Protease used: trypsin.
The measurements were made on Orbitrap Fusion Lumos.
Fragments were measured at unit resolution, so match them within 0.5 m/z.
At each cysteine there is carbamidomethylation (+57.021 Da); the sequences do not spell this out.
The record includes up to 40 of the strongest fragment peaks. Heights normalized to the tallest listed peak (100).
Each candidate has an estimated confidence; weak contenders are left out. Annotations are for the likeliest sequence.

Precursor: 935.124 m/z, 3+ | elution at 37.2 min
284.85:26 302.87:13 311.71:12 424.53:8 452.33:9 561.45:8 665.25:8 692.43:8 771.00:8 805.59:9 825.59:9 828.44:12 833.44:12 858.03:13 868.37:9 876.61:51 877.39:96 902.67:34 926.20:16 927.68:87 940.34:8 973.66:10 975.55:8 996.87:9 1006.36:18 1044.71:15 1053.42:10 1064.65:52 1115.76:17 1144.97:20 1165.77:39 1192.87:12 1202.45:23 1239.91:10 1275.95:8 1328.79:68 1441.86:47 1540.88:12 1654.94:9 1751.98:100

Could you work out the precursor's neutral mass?
2802.350 Da; that is (m/z − 1.00728) times 3.

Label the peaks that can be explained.
927.68,y8
1064.65,y9 +H
1165.77,y10 +T
1328.79,y11 +Y
1441.86,y12 +I
1540.88,y13 +V
771.00,y13^2+
1654.94,y14 +N
828.44,y14^2+
1751.98,y15 +P
876.61,y15^2+
926.20,y16^2+ +V
1006.36,y17^2+ +C
1144.97,y19^2+ +YD
1202.45,y20^2+ +N
665.25,y11^2+ or y17-18^3+

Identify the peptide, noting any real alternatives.
ATEVNYDCVPNVIYTHPELAWVGR (prob. 99%)

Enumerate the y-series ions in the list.
y8, y9, y10, y11, y12, y13, y14, y15, y16, y17, y19 and y20.

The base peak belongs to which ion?
That's y15 at m/z 1751.98, in other words the last 15 residues (PNVIYTHPELAWVGR), charge 1+.

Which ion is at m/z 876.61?
At m/z 876.61 the ion is y15^2+, which denotes the last 15 residues (PNVIYTHPELAWVGR), charge 2+.